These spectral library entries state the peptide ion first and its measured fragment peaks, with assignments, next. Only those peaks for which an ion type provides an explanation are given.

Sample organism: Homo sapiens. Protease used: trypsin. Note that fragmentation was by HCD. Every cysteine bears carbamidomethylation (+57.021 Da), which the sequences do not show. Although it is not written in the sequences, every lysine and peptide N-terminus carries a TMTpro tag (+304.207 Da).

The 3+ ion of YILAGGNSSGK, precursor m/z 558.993
115.050 6 int GG
136.075 8 immonium Y
147.076 6 int SS-CO
157.061 6 int SS-H2O
172.071 5 int GN
174.087 2 int NS-CO
175.071 3 int SS
184.071 7 int NS-H2O
185.128 3 int LA
186.087 3 int AGG
202.082 10 int NS
229.093 6 int GGN
300.130 3 int AGGN
305.214 12 tag ion
440.284 9 a1
447.236 3 y7-NH3 2+
451.321 31 y1
468.279 62 b1
508.342 67 y2
553.367 4 a2
581.362 100 b2
595.373 40 y3
666.452 5 a3
682.402 14 y4
694.446 78 b3
737.488 4 a4
765.483 30 b4
822.502 12 b5
879.525 10 b6
893.466 3 y7-NH3
993.567 5 b7
Assignment confidence: 99%

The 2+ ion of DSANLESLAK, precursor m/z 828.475
305.216 47 tag ion
420.244 65 b1
451.321 91 y1
522.356 73 y2
578.312 33 b3
692.353 100 b4
722.475 72 y4
805.442 30 b5
934.483 49 b6
1021.515 65 b7
1134.596 39 b8
Assignment confidence: 99%

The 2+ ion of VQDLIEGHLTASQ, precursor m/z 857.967
110.071 100 immonium H
147.076 4 y1
167.093 16 int GH-CO
195.088 6 int GH
215.139 3 int LT
217.082 3 y2-NH3
223.156 3 int HL-CO
234.108 9 y2
251.150 7 int HL
300.155 3 int IEG
305.215 9 tag ion
308.172 4 int GHL
324.130 5 int EGH
376.289 4 a1
404.284 12 b1
409.217 3 int GHLT
532.340 7 b2
598.833 26 b8 2+
647.368 34 b3
655.374 12 b9 2+
656.334 3 y6
696.894 14 b10-H2O 2+
705.900 8 b10 2+
713.362 3 y7
741.419 3 b11 2+
760.453 43 b4
845.544 3 a5
873.538 26 b5
1002.579 22 b6
1059.601 54 b7
1196.662 3 b8
Assignment confidence: 99%

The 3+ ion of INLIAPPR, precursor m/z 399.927
112.087 2 immonium R-NH3
141.102 13 int AP-CO
157.108 2 y1-H2O
157.133 3 int IA-CO
158.092 2 y1-NH3
167.117 1 int PP-CO
169.097 11 int AP
175.119 24 y1
185.116 8 y3 2+
185.128 1 int IA
195.113 2 int PP
220.634 1 y4 2+
254.161 1 y2-H2O
255.145 9 y2-NH3
266.150 1 int APP
272.171 15 y2
305.215 9 tag ion
351.214 3 y3-H2O
352.198 17 y3-NH3
369.224 34 y3
390.305 7 a1
418.299 31 b1
422.251 2 y4-H2O
423.233 4 y4-NH3
440.261 82 y4
504.347 9 a2
532.342 100 b2
553.344 20 y5
617.431 19 a3
645.426 40 b3
666.431 2 y6
Assignment confidence: 99%

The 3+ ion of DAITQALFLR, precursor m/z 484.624
112.087 3 immonium R-NH3
120.081 26 immonium F
157.133 3 int AI-CO
158.092 6 y1-NH3
175.119 40 y1
185.129 4 int AI
200.103 3 int QA
212.103 4 int TQ-H2O
230.114 12 int TQ
233.165 10 int LF-CO
261.160 6 int LF
271.177 11 y2-NH3
288.202 7 y2
301.150 4 int TQA
305.216 4 tag ion
313.188 3 int QAL
332.197 3 int ALF
418.245 7 y3-NH3
420.242 48 b1
435.270 19 y3
463.284 32 a2
491.279 100 b2
548.354 21 y4
576.367 10 a3
604.363 41 b3
619.391 33 y5
687.399 10 b4-H2O
705.411 4 b4
730.424 11 y6-NH3
747.448 14 y6
848.495 9 y7
Assignment confidence: 99%

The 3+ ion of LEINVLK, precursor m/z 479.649
186.124 7 int NV-CO
214.118 3 int NV
228.135 6 int IN
305.216 11 tag ion
390.305 8 a1
418.301 36 b1
451.321 97 y1
519.347 8 a2
547.342 100 b2
564.405 66 y2
632.433 5 a3
642.416 4 b3-H2O
660.425 46 b3
663.474 8 y3
746.473 9 a4
774.468 74 b4
873.533 4 b5
Assignment confidence: 98%